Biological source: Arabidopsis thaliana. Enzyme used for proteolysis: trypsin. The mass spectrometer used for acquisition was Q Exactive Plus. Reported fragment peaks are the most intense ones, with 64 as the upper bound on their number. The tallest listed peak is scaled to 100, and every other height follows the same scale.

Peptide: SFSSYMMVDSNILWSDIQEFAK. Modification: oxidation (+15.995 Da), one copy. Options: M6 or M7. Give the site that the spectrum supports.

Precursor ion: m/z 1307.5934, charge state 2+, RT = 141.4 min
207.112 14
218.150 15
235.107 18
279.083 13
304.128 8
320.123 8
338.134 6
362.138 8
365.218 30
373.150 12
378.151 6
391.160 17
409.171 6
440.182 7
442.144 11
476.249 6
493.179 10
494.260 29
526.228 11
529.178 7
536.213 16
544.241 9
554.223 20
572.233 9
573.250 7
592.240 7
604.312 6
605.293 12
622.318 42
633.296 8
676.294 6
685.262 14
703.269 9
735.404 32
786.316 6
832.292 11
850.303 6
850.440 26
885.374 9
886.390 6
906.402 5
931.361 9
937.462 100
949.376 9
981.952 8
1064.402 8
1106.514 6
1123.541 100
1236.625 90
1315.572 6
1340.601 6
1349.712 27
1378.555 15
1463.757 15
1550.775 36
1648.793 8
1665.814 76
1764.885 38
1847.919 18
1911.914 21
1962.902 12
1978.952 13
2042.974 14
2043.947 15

M7 bears the modification, and the peptide is SFSSYMM(+15.99)VDSNILWSDIQEFAK. Supporting ion data: b6 at 703.269 and y16 at 1911.914. Fit: M7, not M6.

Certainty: 99%
Peaks accounted for:
207.112: a2
218.150: y2
235.107: b2
279.083: MM(+15.99) internal
304.128: b3-18
320.123: SSY-18 internal
338.134: SSY internal
362.138: M(+15.99)VD internal
365.218: y3
378.151: MM(+15.99)V internal
391.160: b4-18
409.171: b4
442.144: YMM(+15.99) internal
476.249: y4-18
493.179: MM(+15.99)VD internal
494.260: y4
529.178: SYMM(+15.99) internal
544.241: a5
554.223: b5-18
572.233: b5
604.312: y5-18
605.293: y5-17
622.318: y5
685.262: b6-18
703.269: b6
735.404: y6
786.316: b7-64
832.292: b7-18
850.303: b7
850.440: y7
931.361: b8-18
937.462: y8
949.376: b8
1064.402: b9
1106.514: y9-17
1123.541: y9
1236.625: y10
1349.712: y11
1378.555: b12
1463.757: y12
1550.775: y13
1648.793: y14-17
1665.814: y14
1764.885: y15
1847.919: y16-64
1911.914: y16
1978.952: y17-64
2042.974: y17